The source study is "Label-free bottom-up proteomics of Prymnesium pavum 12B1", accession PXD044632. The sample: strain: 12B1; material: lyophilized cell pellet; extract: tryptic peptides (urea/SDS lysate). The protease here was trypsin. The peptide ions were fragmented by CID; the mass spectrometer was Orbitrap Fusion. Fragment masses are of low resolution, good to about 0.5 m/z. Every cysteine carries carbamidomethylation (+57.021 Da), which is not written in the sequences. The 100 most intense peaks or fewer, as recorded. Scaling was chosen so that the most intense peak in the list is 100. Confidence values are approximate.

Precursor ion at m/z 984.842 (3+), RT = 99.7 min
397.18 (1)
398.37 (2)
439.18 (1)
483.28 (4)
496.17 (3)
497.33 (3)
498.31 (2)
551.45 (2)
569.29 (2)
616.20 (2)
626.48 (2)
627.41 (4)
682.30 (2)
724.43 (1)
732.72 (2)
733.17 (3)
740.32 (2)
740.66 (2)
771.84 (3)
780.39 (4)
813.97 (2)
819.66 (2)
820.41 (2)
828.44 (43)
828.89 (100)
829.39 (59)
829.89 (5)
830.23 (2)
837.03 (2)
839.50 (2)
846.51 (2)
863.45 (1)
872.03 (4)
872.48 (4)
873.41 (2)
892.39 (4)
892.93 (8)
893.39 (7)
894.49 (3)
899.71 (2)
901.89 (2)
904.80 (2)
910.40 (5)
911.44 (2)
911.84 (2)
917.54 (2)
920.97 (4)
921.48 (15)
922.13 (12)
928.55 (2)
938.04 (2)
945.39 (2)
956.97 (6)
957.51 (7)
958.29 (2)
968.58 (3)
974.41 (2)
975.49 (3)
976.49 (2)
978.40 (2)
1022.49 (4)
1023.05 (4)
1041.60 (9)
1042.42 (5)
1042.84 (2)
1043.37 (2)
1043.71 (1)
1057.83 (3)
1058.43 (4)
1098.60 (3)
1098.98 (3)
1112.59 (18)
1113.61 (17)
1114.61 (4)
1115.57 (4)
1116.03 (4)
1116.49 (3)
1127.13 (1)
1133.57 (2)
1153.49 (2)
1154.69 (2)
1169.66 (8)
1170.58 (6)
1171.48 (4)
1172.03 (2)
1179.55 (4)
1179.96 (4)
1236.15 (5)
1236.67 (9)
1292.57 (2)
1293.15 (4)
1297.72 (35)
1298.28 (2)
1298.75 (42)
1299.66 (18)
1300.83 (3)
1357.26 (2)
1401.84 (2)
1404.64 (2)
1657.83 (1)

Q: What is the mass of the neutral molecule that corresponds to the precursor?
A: The value is 2951.504 Da, the product of (m/z − 1.00728) and 3.

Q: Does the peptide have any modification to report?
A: No, there is none to report.

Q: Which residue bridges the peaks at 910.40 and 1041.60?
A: With a residue mass of 131.04, methionine (M) matches the gap of 131.20.

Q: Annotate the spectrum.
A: 828.89 y14^2+, 892.93 y15^2+ +K, 921.48 y16^2+ +G, 483.28 b5, 910.40 b9, 1041.60 b10 +M, 1112.59 b11 +A, 1169.66 b12 +G, 1297.72 b13 +K, 829.39 y7-17, 957.51 y8-17, 911.44 b9 isotope, 1042.42 b10 isotope, 1170.58 b12 isotope

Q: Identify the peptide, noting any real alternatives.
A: AAVQILQDAMAGKPPPNYLQNVQEQTK (0.98)

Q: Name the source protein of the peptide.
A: Peroxin-14 (AB1Y20_010780, A0AB34ISA7), residues 137 to 163.

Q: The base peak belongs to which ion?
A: Ion: y14^2+. m/z: 828.89. Corresponds to the last 14 residues (PPPNYLQNVQEQTK), charge 2+.

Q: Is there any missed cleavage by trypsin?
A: It has none.